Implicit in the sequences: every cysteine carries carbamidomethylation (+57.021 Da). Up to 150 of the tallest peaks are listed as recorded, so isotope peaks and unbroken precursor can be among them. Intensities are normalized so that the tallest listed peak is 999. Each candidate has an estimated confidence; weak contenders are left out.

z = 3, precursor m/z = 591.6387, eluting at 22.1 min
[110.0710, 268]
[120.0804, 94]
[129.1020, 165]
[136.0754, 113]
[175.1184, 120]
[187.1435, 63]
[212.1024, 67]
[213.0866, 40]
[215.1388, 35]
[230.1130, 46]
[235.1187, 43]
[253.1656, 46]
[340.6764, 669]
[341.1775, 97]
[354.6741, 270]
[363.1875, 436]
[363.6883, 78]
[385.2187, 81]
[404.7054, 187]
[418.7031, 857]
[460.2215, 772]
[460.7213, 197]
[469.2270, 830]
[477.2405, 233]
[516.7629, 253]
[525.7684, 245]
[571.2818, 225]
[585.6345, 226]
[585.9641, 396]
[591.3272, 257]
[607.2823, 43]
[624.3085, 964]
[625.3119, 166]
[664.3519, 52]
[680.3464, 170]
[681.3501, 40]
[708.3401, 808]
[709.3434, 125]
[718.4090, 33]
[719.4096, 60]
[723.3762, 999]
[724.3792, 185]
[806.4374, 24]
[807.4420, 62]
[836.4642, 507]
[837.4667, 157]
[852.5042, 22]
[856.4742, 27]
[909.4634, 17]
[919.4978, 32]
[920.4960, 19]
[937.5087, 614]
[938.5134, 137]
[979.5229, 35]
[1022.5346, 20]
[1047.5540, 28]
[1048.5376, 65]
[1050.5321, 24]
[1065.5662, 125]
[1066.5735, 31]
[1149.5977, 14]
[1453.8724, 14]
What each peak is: 175.1184 (y1 +R), 477.2405 (y4 +SQS), 624.3085 (y5 +F), 723.3762 (y6 +V), 836.4642 (y7 +L), 937.5087 (y8 +T), 1065.5662 (y9 +Q), 385.2187 (b3 +LRD), 571.2818 (b5 +EG), 708.3401 (b6 +H), 354.6741 (b6++), 418.7031 (b7++ +Q), 469.2270 (b8++ +T), 1050.5321 (b9 +L), 525.7684 (b9++), 1149.5977 (b10 +V), 607.2823 (y5-NH3), 919.4978 (y8-H2O), 1047.5540 (y9-H2O), 1048.5376 (y9-NH3), 253.1656 (b2-NH3), 516.7629 (b9-H2O++), 680.3464 (a6), 1022.5346 (a9), 585.6345 (precursor-H2O+++), 585.9641 (precursor-NH3+++), 187.1435 (internal-TL-CO), 212.1024 (internal-QT-H2O), 215.1388 (internal-TL), 230.1130 (internal-QT), 110.0710 (imm(H)), 120.0804 (imm(F)), 625.3119 (y5 13C), 681.3501 (a6 13C), 709.3434 (b6 13C), 724.3792 (y6 13C), 837.4667 (y7 13C), 920.4960 (y8-H2O 13C), 938.5134 (y8 13C), 1066.5735 (y9 13C)
Rank 1: LRDEGHQTLVFSQSR (confident)
Precursor error: -1.3 ppm; Explained intensity: 74%; Bonds covered: 9 of 14; Measured neutral mass: 1771.894 Da; Order not shown by the fragments: L1-D3, E4-G5, S12-S14

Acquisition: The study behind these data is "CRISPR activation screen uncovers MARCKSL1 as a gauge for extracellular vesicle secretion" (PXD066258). The biological material was derived from Homo sapiens. Digestion of the proteins employed trypsin. The spectra were recorded with HCD fragmentation.